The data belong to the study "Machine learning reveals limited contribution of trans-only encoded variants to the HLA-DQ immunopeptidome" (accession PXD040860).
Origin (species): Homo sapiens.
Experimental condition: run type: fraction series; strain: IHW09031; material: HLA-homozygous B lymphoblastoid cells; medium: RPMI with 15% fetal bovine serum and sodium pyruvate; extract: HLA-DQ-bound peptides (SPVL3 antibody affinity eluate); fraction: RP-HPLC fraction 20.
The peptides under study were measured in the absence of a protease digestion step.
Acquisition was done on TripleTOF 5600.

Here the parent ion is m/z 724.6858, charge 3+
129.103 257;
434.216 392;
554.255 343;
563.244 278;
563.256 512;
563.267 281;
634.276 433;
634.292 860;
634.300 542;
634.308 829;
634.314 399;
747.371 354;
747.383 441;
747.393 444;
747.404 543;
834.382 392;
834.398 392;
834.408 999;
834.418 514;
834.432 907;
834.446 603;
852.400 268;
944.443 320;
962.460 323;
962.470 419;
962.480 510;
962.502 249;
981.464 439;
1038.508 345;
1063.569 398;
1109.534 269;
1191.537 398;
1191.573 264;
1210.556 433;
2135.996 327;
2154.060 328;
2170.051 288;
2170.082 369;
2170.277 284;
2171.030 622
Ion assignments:
  434.216 y3 +QMR
  563.256 y4 +E
  634.300 y5 +A
  747.383 y6 +L
  834.418 y7 +S
  962.470 y8 +Q
  1191.573 y11 +GAT
  852.400 b9
  981.464 b10 +E
  1038.508 b11 +G
  1109.534 b12 +A
  1210.556 b13 +T
  944.443 y8-H2O
  834.408 b9-H2O
  554.255 internal PGGNVE
Rank 1: DPSKPGGNVEGATQSLAEQMR, 99%
Modified residues: none | From protein: Sequestosome-1 (SQSTM1, Q13501) | Location: 292-312 | Taxon: Homo sapiens | Precursor neutral mass: 2171.036 Da | Residues the ladder does not order: D1-V9, Q19-R21